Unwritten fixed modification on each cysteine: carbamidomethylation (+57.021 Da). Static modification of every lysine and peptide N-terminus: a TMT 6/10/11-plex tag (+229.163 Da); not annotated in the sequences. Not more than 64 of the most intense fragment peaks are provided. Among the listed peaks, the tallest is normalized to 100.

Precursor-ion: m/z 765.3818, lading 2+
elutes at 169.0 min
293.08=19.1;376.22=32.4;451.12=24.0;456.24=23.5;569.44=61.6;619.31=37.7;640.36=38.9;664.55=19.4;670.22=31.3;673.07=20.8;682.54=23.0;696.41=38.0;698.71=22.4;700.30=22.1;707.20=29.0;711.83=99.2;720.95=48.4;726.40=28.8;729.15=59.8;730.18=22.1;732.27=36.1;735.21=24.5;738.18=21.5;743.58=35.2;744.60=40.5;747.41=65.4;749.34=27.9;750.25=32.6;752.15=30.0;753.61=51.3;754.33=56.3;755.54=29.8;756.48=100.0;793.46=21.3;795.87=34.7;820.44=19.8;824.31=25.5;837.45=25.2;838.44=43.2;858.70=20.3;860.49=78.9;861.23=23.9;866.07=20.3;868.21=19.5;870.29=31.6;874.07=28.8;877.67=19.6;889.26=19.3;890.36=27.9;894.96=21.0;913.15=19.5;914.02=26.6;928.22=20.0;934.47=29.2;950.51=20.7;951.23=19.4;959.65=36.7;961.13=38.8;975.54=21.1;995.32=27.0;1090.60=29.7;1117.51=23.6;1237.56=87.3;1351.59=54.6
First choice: LLLAGYDDFNC
Probability: 99%
Elemental formula: C66[13C]4H105N14[15N]O21S | Explained intensity: 28% | Bonds covered: 8 of 10 | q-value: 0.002 | Peptide ends: one end was not made by the enzyme | Order not shown by the fragments: L1-L2, G5-Y6
Peak annotations: [(756.48, "prec-H2O++"), (1237.56, "b9"), (860.49, "b6"), (569.44, "b3"), (1351.59, "b10"), (640.36, "b4"), (961.13, "y8"), (670.22, "y5"), (1090.60, "b8"), (890.36, "y7"), (456.24, "b2"), (975.54, "b7"), (293.08, "y2")]

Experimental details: Sample organism: Homo sapiens. Enzyme: trypsin. The spectra come from Orbitrap Fusion, and fragmentation was by CID. The fragment scans are low resolution (about ±0.5 m/z).